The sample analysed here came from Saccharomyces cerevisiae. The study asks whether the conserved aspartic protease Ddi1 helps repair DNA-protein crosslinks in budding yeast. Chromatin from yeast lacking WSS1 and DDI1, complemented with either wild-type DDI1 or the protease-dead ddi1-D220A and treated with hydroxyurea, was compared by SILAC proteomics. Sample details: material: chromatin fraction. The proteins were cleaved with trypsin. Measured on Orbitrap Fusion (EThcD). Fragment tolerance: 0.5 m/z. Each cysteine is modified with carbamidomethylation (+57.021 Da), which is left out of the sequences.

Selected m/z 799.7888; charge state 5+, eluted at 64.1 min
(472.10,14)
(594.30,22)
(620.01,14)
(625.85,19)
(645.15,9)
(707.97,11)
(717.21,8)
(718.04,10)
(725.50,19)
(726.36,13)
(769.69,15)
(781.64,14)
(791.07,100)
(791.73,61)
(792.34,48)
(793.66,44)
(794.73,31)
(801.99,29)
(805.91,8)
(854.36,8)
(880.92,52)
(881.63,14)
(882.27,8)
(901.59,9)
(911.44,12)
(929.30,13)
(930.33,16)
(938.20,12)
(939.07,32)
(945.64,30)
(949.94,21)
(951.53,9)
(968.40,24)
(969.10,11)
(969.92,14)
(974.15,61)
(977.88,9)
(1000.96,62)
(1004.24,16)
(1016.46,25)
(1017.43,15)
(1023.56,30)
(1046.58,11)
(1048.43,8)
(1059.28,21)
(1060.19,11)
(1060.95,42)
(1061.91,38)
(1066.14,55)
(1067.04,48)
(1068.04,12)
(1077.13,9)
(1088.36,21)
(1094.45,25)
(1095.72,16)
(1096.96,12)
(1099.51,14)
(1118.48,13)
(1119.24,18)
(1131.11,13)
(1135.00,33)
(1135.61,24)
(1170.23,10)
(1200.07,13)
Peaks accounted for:
1060.95	z19++
1135.00	y20++ or z30+++
945.64	y8
1094.45	c10
594.30	c5
929.30	z8
717.21	y6
Match: SIVYNNIEGSDFKPYMDALNIGKDDLHLDGELQDR, 95%
Bond coverage: 5 of 34
Observed mass: 3993.908 Da
Stretches of unproven order: S1-N5, N6-S10, D11-M16, D17-H27, L28-D29, G30-R35